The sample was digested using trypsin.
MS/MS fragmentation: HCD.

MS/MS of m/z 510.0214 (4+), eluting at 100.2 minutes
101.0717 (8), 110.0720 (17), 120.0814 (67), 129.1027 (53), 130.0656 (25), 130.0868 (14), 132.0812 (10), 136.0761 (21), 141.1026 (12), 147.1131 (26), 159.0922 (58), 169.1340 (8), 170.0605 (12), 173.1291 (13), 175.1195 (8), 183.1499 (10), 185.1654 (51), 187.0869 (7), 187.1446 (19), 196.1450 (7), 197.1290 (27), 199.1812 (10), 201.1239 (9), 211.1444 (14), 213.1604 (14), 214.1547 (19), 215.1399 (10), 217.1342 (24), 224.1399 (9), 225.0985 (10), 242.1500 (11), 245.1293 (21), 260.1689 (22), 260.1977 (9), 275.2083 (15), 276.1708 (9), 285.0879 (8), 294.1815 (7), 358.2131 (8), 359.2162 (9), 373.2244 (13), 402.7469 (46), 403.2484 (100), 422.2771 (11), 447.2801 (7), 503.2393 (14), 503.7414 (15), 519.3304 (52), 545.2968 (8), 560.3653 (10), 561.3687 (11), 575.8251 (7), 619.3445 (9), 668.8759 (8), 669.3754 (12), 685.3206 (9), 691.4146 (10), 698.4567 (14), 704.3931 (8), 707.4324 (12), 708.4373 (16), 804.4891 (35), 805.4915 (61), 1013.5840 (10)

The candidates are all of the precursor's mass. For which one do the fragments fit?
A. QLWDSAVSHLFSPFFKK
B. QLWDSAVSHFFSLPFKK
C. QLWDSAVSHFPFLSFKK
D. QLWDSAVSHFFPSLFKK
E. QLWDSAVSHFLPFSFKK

Answer: B (QLWDSAVSHFFSLPFKK). b and y ions that find a matching peak: 9 for A, 11 for B, 9 for C, 9 for D and 9 for E.

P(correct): 99%
Peaks accounted for: a1 = 101.0717, immonium H = 110.0720, immonium F = 120.0814, y1-18 = 129.1027, y1-17 = 130.0868, y1 = 147.1131, immonium W = 159.0922, a2 = 214.1547, b2-18 = 224.1399, b2 = 242.1500, y4(2+) = 260.1689, y2 = 275.2083, int(LPF) = 358.2131, int(PFK) = 373.2244, y3 = 422.2771, b9-18(2+) = 503.7414, y4 = 519.3304, y9(2+) = 575.8251, y10(2+) = 619.3445, y11(2+) = 668.8759, y11(2+) isotope = 669.3754, y12(2+) = 704.3931, y8 = 1013.5840